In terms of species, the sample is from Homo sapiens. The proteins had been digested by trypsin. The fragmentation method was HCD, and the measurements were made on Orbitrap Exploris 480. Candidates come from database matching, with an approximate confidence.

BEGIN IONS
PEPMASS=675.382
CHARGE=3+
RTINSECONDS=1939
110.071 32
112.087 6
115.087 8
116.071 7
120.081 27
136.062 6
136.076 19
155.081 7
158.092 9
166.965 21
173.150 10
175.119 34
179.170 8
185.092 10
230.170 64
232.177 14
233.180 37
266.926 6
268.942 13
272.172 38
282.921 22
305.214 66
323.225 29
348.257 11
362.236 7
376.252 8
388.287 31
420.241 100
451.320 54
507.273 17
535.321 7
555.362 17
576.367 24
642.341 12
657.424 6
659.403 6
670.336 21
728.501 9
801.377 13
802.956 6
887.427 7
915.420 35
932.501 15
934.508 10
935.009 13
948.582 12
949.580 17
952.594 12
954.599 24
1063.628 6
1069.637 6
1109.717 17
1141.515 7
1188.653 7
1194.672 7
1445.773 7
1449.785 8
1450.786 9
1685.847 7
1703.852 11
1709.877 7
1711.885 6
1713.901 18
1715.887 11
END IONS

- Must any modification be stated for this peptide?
  Yes, namely a TMTpro tag on the N-terminus, deamidation on N1, a TMTpro tag on K8 and a TMTpro tag on K9.

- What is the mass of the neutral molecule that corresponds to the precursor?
  Subtract 1.00728 from the m/z and multiply the result by 3: 2023.124 Da.

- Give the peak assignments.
  451.320,y1 +K[+304.2071]
1109.717,y4 +PEK[+304.2071]
555.362,y4^2+
802.956,y8^2+
420.241,b1 +[+304.2071]-N[+0.9840]
507.273,b2 +S
670.336,b3 +Y
801.377,b4 +M
915.420,b5 +N
1141.515,b7 +PE
642.341,a3
887.427,a5
659.403,internal-PEK[+304.2071]
136.076,imm Y
305.214,whole tag

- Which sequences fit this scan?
  [+304.2071]-N[+0.9840]SYMNPEK[+304.2071]K[+304.2071] - high

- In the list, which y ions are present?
  y1, y4 and y8.

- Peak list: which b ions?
  b1, b2, b3, b4, b5 and b7.

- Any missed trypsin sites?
  Cleavage did not occur after K8; the total is 1.

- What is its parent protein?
  Neprilysin (MME, P08473), residues 738 to 746.